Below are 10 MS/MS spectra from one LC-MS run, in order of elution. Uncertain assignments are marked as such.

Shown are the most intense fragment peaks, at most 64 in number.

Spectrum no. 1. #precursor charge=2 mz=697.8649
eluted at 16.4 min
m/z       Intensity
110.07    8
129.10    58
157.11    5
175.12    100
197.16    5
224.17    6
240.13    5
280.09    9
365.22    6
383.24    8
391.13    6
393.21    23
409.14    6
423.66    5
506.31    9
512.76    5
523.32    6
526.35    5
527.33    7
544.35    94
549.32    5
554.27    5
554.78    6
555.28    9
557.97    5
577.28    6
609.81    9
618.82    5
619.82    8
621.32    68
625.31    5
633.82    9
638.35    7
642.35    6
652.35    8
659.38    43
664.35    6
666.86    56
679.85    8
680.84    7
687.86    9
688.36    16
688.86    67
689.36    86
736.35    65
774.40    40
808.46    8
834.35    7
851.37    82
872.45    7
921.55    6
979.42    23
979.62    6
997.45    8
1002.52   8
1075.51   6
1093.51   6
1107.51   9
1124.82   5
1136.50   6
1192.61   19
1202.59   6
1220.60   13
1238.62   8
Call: KLEIDDDQKLR + a sodium ion in place of a proton (+21.982 Da) (site open)
Confidence: high, 90%
Assigned peaks: 157.11 y1-H2O, 175.12 y1, 224.17 b2-H2O, 365.22 a3, 393.21 b3, 526.35 y4-H2O, 527.33 y4-NH3, 544.35 y4, 554.27 b9 2+, 554.78 b9 2+ isotope, 577.28 y9 2+, 621.32 b5, 625.31 y10-NH3 2+, 633.82 y10 2+, 642.35 y5-NH3, 659.38 y5, 688.86 parent-H2O 2+, 689.36 parent-NH3 2+, 736.35 b6, 774.40 y6, 834.35 b7-NH3, 851.37 b7, 979.42 b8, 1002.52 y8, 1107.51 b9, 1192.61 a10, 1202.59 b10-H2O, 1220.60 b10

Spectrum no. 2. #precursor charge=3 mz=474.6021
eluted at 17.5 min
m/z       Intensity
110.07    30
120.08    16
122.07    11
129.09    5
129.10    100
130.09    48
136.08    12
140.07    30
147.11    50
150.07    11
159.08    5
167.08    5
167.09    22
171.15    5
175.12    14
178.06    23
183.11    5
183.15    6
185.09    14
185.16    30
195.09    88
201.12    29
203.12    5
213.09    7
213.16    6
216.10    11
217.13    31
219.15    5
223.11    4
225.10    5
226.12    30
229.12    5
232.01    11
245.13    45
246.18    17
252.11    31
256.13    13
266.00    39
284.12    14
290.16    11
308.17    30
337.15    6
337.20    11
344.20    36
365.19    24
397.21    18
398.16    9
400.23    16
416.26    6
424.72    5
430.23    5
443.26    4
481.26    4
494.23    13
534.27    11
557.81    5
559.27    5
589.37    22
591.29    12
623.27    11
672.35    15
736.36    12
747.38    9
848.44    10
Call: GHLPE[+57.0215]NKPFVVK
Confidence: low, 55%
Alternative assignments: GHLPENK[+57.0215]PFVVK [very low, 15%]
Localization is not certain.
Assigned peaks (first sequence): 110.07 imm(H), 120.08 imm(F), 129.10 y1-H2O, 130.09 y1-NH3, 147.11 y1, 167.09 a2, 195.09 b2, 246.18 y2, 290.16 b3-H2O, 308.17 b3, 344.20 internal PFV, 397.21 internal LPE[+57.0215], 398.16 internal PE[+57.0215]N, 416.26 y7 2+, 443.26 internal PFVV, 534.27 internal HLPE[+57.0215], 557.81 y9 2+, 589.37 y5, 591.29 b5

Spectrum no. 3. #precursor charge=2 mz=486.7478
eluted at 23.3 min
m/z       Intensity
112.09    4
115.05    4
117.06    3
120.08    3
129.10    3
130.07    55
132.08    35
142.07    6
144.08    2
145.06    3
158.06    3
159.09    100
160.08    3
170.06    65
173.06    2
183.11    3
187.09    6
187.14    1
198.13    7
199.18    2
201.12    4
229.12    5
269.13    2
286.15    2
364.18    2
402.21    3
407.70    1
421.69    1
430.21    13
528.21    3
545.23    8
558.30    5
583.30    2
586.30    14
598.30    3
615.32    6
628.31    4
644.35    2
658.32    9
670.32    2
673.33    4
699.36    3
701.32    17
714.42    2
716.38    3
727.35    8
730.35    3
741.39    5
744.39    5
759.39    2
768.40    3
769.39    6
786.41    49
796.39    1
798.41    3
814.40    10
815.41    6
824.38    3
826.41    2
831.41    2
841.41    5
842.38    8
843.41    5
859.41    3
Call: WKIDGSE[-18.0106]R
Confidence: high, 85%
Chemical formula: C43H65N13O13 | Error: -1.5 ppm | Order not shown by the fragments: G5-S6, E7-R8
Assigned peaks: 112.09 imm(R-NH3), 159.09 imm(W), 269.13 y2-NH3, 286.15 y2, 430.21 y4, 528.21 y5-NH3, 545.23 y5, 658.32 y6, 670.32 b6-NH3, 768.40 y7-H2O, 786.41 y7

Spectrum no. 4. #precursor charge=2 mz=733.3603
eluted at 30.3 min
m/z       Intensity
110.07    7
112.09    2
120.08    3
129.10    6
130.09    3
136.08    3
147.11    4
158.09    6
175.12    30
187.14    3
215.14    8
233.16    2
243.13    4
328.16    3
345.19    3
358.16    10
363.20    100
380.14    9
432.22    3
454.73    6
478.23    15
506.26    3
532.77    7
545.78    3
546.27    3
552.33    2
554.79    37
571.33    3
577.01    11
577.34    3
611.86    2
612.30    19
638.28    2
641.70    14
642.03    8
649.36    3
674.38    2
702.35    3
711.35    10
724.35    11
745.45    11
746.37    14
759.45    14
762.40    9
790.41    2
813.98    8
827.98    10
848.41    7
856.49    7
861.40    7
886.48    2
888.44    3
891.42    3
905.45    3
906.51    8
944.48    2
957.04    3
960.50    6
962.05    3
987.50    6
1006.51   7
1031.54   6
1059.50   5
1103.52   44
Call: IEDVTPIPTDSTR with a sodium ion in place of a proton (+21.982 Da) (unlocalised)
Confidence: high, 90%
Assigned peaks: 112.09 imm(R-NH3), 158.09 y1-NH3, 175.12 y1, 215.14 a2, 243.13 b2, 345.19 y3-H2O, 363.20 y3, 380.14 b3, 478.23 y4, 612.30 y11 2+, 724.35 parent-H2O 2+, 762.40 a7, 790.41 b7, 886.48 y8, 987.50 y9, 1103.52 b10

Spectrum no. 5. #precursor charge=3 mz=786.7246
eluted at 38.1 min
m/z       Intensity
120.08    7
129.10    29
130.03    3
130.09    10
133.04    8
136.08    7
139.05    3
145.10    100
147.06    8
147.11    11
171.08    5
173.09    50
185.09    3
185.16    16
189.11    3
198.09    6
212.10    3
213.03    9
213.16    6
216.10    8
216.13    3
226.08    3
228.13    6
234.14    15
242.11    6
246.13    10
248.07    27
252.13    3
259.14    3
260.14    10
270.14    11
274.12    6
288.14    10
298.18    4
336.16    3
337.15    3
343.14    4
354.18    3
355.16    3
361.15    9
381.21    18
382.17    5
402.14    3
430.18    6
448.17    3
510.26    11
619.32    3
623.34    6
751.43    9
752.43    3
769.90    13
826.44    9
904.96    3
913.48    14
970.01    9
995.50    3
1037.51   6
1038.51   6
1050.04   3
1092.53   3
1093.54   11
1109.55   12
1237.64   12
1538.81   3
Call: TASC[+57.0215]LC[+71.0371]LTTVKNEDKLEFSK
Confidence: high, 90%
Chemical formula: C100H168N26O35S2 | Error: -3.7 ppm | Order not shown by the fragments: T1-A2, T8-V10, E13-D14
Assigned peaks: 120.08 imm(F), 129.10 y1-H2O, 130.09 y1-NH3, 133.04 imm(C(cam)), 145.10 a2, 147.11 y1, 173.09 b2, 216.13 y2-H2O, 234.14 y2, 242.11 b3-H2O, 246.13 internal C[+57.0215]L-CO, 248.07 internal SC[+57.0215], 274.12 internal C[+57.0215]L, 288.14 internal LC[+71.0371], 343.14 internal SC[+57.0215]L-H2O, 361.15 internal SC[+57.0215]L, 381.21 y3, 402.14 b4-H2O, 448.17 internal C[+57.0215]LC[+71.0371], 510.26 y4, 619.32 y10 2+, 623.34 y5, 751.43 y6, 769.90 y13 2+, 826.44 y14 2+, 904.96 y15-NH3 2+, 913.48 y15 2+, 970.01 y16 2+, 995.50 y8, 1050.04 y17 2+, 1092.53 y9-NH3, 1093.54 y18 2+, 1109.55 y9, 1237.64 y10, 1538.81 y13

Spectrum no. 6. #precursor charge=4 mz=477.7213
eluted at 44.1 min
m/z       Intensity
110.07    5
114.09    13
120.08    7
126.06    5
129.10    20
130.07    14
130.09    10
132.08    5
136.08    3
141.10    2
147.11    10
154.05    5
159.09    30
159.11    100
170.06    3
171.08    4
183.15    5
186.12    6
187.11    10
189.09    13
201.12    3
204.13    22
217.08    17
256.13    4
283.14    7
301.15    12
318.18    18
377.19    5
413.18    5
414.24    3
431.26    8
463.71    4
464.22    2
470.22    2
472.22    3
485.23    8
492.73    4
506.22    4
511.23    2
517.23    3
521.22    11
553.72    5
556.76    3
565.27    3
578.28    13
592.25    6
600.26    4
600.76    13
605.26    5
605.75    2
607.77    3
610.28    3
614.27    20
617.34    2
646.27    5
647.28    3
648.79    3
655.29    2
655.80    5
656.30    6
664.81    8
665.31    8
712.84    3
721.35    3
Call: SVSELPIM[+15.9949]HQDWLNGK + a calcium ion in place of two protons (+37.947 Da) (site open)
Confidence: low, 40%
Assigned peaks: 110.07 imm(H), 129.10 y1-H2O, 130.09 y1-NH3, 147.11 y1, 159.09 imm(W), 159.11 a2, 186.12 y2-H2O, 187.11 b2, 189.09 internal SE-CO, 204.13 y2, 217.08 internal SE, 256.13 b3-H2O, 301.15 y3-NH3, 318.18 y3, 414.24 y4-NH3, 431.26 y4, 617.34 y5, 646.27 b11 2+

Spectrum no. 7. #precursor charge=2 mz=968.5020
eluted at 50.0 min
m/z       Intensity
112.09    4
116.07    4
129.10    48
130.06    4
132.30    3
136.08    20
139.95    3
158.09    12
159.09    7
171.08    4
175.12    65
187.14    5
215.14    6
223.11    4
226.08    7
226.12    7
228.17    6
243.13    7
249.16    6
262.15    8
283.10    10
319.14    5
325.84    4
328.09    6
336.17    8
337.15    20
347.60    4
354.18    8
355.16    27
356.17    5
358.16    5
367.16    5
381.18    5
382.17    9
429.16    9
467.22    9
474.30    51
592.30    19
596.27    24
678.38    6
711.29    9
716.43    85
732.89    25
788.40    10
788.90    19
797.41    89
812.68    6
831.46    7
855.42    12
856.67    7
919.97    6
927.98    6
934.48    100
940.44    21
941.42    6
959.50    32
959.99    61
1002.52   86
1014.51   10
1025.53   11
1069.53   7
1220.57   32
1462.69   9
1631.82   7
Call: unassigned

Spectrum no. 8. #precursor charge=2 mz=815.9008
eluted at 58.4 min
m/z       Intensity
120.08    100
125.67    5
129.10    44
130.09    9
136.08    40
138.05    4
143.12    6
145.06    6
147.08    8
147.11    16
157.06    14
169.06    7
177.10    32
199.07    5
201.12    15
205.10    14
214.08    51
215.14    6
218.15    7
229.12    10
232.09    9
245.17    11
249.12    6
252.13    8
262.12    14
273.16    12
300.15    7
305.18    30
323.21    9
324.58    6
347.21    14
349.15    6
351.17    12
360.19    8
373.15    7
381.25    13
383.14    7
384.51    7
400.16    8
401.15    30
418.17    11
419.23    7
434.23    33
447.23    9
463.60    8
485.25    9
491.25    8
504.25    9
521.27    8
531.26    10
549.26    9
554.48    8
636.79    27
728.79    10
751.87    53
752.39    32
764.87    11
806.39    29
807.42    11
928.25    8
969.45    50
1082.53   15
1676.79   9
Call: SSGFGLIYDTVE[+57.0215]SAK
Confidence: low, 45%
Alternative assignments: SSGFGLIYD[+57.0215]TVESAK [very low, 30%]
Localization is not certain.
Assigned peaks (first sequence): 120.08 imm(F), 129.10 y1-H2O, 130.09 y1-NH3, 136.08 imm(Y), 145.06 internal SG, 147.08 a2, 147.11 y1, 157.06 b2-H2O, 177.10 internal GF-CO, 201.12 y2-NH3, 205.10 internal GF, 214.08 b3-H2O, 218.15 y2, 232.09 b3, 262.12 internal GFG, 305.18 y3, 349.15 internal SGFG, 418.17 b5-H2O, 491.25 y4, 521.27 a6, 531.26 b6-H2O, 549.26 b6, 806.39 y7, 807.42 b8-H2O, 969.45 y8, 1082.53 y9

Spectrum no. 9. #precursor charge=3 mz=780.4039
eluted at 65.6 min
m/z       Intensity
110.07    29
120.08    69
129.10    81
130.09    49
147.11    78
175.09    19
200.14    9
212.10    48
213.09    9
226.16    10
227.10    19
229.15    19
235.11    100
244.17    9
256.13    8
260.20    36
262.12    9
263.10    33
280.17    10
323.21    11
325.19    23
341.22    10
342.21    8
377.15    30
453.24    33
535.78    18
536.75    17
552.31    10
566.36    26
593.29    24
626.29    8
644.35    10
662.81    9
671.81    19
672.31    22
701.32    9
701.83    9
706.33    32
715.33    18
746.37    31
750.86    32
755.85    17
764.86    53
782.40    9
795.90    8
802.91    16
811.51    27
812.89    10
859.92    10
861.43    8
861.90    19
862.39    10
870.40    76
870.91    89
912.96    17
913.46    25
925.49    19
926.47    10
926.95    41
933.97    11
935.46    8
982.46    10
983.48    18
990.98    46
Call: DFNLPQHPLIESVPNLQVIK plus a calcium ion in place of two protons (+37.947 Da), site not determined
Confidence: high, 90%
Taxon: Arabidopsis thaliana
Assigned peaks: 110.07 imm(H), 120.08 imm(F), 129.10 y1-H2O, 130.09 y1-NH3, 147.11 y1, 212.10 internal PN, 235.11 a2, 244.17 y4 2+, 260.20 y2, 262.12 internal FN, 263.10 b2, 325.19 internal NLP, 341.22 internal LQV, 377.15 b3, 453.24 internal NLPQ, 552.31 internal PNLQV, 662.81 b11-H2O 2+, 671.81 b11 2+, 672.31 b11 2+ isotope, 706.33 b12-H2O 2+, 755.85 b13-H2O 2+, 764.86 b13 2+, 811.51 y7, 870.40 b15 2+, 870.91 b15 2+ isotope, 925.49 y16 2+, 926.95 b16 2+, 982.46 b17-NH3 2+, 990.98 b17 2+

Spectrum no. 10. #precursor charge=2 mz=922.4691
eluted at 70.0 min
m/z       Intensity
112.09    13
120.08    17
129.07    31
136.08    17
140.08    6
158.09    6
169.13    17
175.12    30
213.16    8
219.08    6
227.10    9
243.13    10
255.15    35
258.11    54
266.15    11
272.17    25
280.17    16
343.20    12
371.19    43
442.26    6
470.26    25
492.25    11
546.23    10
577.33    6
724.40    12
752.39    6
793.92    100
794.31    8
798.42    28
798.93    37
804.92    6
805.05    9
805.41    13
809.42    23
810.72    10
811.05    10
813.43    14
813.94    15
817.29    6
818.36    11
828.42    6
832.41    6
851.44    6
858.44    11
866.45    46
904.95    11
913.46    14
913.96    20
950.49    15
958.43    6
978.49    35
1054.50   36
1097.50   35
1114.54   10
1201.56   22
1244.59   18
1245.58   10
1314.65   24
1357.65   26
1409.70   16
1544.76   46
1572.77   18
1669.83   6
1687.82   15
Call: GAELVLFPEGFIGGYPR and a sodium ion in place of a proton (+21.982 Da), position not fixed by the fragments
Confidence: high, 90%
Assigned peaks: 112.09 imm(R-NH3), 120.08 imm(F), 129.07 b2, 136.08 imm(Y), 158.09 y1-NH3, 175.12 y1, 213.16 internal LV, 243.13 internal EL, 255.15 y2-NH3, 258.11 b3, 272.17 y2, 343.20 a4, 371.19 b4, 442.26 a5, 470.26 b5, 492.25 y4, 793.92 y14 2+, 809.42 y7, 858.44 y15 2+, 866.45 y8, 913.46 parent-H2O 2+, 913.96 parent-NH3 2+, 950.49 a9, 978.49 b9, 1097.50 y10-NH3, 1114.54 y10, 1357.65 y12-NH3, 1409.70 b14, 1544.76 a15, 1572.77 b15, 1669.83 b16

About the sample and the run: The sample analysed here came from Arabidopsis thaliana. The study examines how abscisic acid signalling regulates mRNA translation efficiency in Arabidopsis through the RNA-binding proteins GRP7 and GRP8. In this proteomics part, FLAG-tagged ribosomal protein eL18 was immunoprecipitated from transgenic seedlings to identify ribosome-associated proteins, with wild-type Col-0 seedlings as the negative control. Anti-FLAG immunoprecipitation from three-day-old seedlings; elution in SDS buffer, Coomassie gel, in-gel DTT reduction, iodoacetamide alkylation, trypsin digestion, acetonitrile peptide extraction; nanoLC-MS/MS on Q Exactive. Sample conditions: material: seedlings, 3 days old; strain: Col-0; genotype: pACTIN2::FLAG-eL18y transgenic; extract: anti-FLAG immunoprecipitate; method: in-gel digest, nanoLC-MS/MS Q Exactive. Cleavage enzyme: trypsin. Fragmentation used: HCD.